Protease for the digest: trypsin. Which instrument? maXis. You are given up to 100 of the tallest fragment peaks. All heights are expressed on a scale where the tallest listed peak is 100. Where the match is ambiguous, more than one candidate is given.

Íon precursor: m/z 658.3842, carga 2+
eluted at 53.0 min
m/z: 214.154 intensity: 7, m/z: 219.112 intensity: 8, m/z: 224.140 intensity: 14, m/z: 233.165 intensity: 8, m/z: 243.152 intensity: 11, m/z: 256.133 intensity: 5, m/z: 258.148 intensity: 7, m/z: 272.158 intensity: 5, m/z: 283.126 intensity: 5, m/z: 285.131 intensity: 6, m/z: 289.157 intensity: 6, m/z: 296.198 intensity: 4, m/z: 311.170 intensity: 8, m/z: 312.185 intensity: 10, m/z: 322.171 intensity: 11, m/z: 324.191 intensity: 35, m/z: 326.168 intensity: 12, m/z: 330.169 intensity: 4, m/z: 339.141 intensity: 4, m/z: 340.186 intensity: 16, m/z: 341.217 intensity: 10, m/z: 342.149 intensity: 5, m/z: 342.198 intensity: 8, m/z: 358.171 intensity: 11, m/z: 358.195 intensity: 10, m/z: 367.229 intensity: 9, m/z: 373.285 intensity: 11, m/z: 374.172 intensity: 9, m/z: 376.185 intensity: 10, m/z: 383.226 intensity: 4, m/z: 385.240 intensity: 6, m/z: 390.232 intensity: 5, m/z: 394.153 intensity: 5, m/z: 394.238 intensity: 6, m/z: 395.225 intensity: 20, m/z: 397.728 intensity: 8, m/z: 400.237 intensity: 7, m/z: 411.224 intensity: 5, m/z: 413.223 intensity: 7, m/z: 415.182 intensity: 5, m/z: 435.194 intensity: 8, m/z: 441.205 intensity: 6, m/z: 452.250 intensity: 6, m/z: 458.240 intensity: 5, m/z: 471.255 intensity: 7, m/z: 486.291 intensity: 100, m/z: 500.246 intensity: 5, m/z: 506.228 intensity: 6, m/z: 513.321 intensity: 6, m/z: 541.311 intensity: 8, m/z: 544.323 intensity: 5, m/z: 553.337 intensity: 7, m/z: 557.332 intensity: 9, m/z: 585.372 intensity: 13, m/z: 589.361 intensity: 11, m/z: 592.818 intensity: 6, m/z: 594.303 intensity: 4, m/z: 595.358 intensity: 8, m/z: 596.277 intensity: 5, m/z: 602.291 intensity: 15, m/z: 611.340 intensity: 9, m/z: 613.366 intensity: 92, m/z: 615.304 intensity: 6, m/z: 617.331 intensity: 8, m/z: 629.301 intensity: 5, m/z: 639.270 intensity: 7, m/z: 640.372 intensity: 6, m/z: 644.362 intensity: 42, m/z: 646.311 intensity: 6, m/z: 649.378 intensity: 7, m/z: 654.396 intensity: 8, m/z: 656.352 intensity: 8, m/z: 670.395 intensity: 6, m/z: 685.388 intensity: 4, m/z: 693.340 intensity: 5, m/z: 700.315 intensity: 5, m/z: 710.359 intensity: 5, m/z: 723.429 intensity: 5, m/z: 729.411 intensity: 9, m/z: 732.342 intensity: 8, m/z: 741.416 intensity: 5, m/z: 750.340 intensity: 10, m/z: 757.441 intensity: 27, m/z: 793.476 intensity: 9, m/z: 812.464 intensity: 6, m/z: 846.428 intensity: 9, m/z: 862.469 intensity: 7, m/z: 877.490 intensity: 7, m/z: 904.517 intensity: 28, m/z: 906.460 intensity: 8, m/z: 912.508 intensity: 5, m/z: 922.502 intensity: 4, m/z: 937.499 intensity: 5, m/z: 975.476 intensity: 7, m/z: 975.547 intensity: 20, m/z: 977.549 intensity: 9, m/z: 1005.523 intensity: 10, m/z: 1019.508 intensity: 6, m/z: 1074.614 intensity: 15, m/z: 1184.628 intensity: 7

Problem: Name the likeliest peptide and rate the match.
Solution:
#1 QIVAFLSAPLEK - 99%

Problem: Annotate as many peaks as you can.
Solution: 214.154 = a2; 224.140 = b2-18; 258.148 = y2-18; 272.158 = internal-LSA; 324.191 = b3-17; 340.186 = internal-PLE; 341.217 = b3; 394.238 = b4-18; 395.225 = b4-17; 411.224 = internal-APLE; 486.291 = y4; 541.311 = b5-18; 557.332 = y5; 644.362 = y6; 649.378 = prec-18(2+); 654.396 = b6-18; 741.416 = b7-18; 757.441 = y7; 812.464 = b8-18; 904.517 = y8; 975.547 = y9; 1074.614 = y10

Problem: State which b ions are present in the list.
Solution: b3.

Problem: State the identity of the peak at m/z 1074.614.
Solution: m/z 1074.614 is labelled y10, which refers to the last 10 residues (VAFLSAPLEK), charge 1+.

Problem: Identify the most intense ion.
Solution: The ion y4 accounts for m/z 486.291: the last 4 residues (PLEK), charge 1+.